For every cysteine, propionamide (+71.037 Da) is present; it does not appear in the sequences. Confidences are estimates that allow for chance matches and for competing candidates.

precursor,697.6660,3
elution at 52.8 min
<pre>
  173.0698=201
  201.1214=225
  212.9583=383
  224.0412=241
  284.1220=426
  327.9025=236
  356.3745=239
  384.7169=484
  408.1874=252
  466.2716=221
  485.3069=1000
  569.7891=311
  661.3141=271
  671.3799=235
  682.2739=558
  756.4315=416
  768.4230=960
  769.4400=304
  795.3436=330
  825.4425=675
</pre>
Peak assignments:
- y(5), 485.3069
- y(8) +PGE, 768.4230
- y(8)^2+, 384.7169
- y(9) +G, 825.4425
- y(12)^2+ +PSE, 569.7891
- internal-PEG, 284.1220
Candidate: GTPEGPDADLPSEGPGEPLAGK 60%
Precursor neutral mass: 2089.976 Da

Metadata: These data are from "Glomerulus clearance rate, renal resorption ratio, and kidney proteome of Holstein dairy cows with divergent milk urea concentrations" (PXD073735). The sample was taken from Bos taurus. Sample conditions: strain: German Holstein; material: kidney cortex and medulla; medium: total mixed ration, 15% crude protein. Peptides were produced with trypsin as the protease. Data acquired on Q Exactive HF.